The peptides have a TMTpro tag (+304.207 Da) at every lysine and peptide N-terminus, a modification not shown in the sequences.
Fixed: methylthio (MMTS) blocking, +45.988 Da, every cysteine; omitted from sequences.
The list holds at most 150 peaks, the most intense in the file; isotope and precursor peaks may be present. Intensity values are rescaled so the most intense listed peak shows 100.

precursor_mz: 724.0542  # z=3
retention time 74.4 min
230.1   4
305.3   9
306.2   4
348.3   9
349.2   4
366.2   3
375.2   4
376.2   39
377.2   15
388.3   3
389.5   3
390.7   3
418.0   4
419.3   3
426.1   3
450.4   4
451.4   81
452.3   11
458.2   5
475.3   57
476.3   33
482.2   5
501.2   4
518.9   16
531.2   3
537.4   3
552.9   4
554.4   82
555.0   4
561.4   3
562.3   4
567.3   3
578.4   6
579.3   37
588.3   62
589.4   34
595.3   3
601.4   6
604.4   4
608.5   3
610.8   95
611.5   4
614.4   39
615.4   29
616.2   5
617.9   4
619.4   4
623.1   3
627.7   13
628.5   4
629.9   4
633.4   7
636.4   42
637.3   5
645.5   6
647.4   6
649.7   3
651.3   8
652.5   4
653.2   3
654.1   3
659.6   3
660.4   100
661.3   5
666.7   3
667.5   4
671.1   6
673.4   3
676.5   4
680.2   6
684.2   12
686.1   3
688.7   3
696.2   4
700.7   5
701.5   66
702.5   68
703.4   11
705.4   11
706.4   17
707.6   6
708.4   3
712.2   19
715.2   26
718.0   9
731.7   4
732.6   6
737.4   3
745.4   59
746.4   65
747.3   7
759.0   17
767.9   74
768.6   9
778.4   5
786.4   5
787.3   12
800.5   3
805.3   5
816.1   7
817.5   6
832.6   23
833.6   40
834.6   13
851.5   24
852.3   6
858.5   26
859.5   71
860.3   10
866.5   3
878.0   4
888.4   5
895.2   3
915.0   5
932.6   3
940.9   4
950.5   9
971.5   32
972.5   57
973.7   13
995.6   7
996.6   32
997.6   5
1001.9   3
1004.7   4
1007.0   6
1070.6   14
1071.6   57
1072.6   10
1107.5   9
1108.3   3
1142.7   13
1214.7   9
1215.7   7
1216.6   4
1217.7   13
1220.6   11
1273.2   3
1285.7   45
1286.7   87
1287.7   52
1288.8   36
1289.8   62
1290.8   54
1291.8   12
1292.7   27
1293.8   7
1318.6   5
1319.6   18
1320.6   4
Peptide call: CPQVEEAIVQSGQK
Conf.: 99%
Chemical formula: C80[13C]14H158N20[15N]4O29S2 | Calculated mass: 2169.1419 Da | Mass error: -0.5 ppm | Intensity explained: 33% | Bond coverage: 10 of 13 | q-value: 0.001 | Species: Homo sapiens | Observed mass: 2169.141 Da | Residues whose order the peaks leave open: P2-Q3, Q10-S11
Marked peaks: 451.4 -> y1 | 452.3 -> y1 M+1 | 518.9 -> b6^2 | 554.4 -> b7^2 | 579.3 -> y2 | 610.8 -> b8^2 | 636.4 -> y3 | 637.3 -> y3 M+1 | 651.3 -> a3 or b9-H2O^2 | 660.4 -> b9^2 | 705.4 -> y4-H2O | 706.4 -> y4-NH3 | 707.6 -> y4-NH3 M+1 | 718.0 -> parent-H2O^3 | 746.4 -> y11^2 | 759.0 -> b11-H2O^2 | 767.9 -> b11^2 | 778.4 -> b4 | 787.3 -> b12-H2O^2 | 851.5 -> y5 | 852.3 -> y5 M+1 | 859.5 -> y13^2 | 950.5 -> y6 | 1107.5 -> b7 | 1220.6 -> b8 | 1319.6 -> b9 | 1320.6 -> b9 M+1

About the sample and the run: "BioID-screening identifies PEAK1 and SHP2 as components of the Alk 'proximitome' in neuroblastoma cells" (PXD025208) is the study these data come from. This one is from Homo sapiens. Conditions of this sample: strain: neuroblastoma cell line expressing inducible ALK-BirA*; material: cells; extract: streptavidin pull-down of biotinylated proteins. Digestion protease: trypsin. Instrument used: Orbitrap Fusion Lumos. Fragmentation used: CID. Expect fragment mass errors of up to 0.5 m/z.